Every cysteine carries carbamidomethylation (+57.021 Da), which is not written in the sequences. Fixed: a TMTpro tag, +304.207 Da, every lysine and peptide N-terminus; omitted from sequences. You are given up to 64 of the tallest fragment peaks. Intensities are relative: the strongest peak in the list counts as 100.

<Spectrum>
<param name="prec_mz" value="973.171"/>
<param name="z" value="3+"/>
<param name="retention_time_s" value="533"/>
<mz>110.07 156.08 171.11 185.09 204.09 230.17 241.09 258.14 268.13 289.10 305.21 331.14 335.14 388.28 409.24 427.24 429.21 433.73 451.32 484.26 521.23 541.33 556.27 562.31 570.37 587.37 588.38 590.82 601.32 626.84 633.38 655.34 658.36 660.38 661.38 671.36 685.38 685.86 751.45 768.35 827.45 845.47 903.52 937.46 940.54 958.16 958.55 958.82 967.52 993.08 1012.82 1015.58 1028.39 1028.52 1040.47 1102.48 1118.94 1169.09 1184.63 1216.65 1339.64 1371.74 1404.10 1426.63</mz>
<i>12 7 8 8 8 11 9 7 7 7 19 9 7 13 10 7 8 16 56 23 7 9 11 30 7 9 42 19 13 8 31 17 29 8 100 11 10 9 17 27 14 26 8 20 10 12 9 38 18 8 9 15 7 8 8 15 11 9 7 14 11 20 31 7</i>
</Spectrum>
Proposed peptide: EQVPSLGSNVACGLAYTDYHK 99%
Chemical formula: C116[13C]14H203N29[15N]4O40S; Bond coverage: 13 of 20; Source protein: 2-hydroxyacyl-CoA lyase 2 (ILVBL, A1L0T0); Residues: 557-577; Organism: Homo sapiens; Neutral mass: 2916.491 Da
Ion assignments: 110.07 [immonium H], 171.11 [internal-LG], 185.09 [internal-PS], 258.14 [internal-SLG], 289.10 [internal-ACG], 305.21 [tag ion], 433.73 [y4 2+], 451.32 [y1], 484.26 [y5 2+], 556.27 [internal-PSLGSN], 562.31 [b2], 570.37 [y2-H2O], 588.38 [y2], 601.32 [y7 2+], 633.38 [a3], 661.38 [b3], 751.45 [y3], 827.45 [b5-H2O], 845.47 [b5], 940.54 [b6-H2O], 958.55 [b6], 967.52 [y5], 1015.58 [b7], 1028.52 [y16-NH3 2+], 1216.65 [b9], 1371.74 [y9]

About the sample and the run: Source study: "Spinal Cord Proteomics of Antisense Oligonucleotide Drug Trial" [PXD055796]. The analysed material came from Homo sapiens. Sample details: run type: fraction series; material: spinal cord tissue; extract: high-pH reversed-phase peptide fraction; fraction: 86. Digestion was done with trypsin. Spectra were acquired by HCD fragmentation; the instrument was Orbitrap Astral.